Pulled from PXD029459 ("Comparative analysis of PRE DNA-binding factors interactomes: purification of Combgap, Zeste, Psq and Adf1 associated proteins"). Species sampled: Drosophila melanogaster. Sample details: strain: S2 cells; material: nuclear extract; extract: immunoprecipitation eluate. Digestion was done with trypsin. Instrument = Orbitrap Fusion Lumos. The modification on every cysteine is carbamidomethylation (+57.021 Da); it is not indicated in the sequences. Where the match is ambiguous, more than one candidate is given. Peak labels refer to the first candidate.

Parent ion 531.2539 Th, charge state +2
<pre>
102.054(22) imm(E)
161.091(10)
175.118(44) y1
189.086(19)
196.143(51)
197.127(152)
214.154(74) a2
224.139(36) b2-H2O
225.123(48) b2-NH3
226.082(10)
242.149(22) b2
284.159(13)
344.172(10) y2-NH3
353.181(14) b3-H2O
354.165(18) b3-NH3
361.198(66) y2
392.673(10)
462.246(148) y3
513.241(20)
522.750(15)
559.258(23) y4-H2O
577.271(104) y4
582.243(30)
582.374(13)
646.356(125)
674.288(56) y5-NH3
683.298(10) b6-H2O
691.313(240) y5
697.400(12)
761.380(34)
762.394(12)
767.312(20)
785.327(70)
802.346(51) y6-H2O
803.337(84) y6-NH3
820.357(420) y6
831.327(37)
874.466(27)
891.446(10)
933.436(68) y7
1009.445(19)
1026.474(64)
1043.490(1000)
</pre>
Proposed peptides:
1. QLENDTWR (99%)
PTMs: none
Theoretical neutral mass: 1060.4938 Da
Precursor mass error: -0.5 ppm
Bonds covered: 7 of 7
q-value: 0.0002
Source protein: Filamin-A (cher, Q9VEN1)
Precursor neutral mass: 1060.493 Da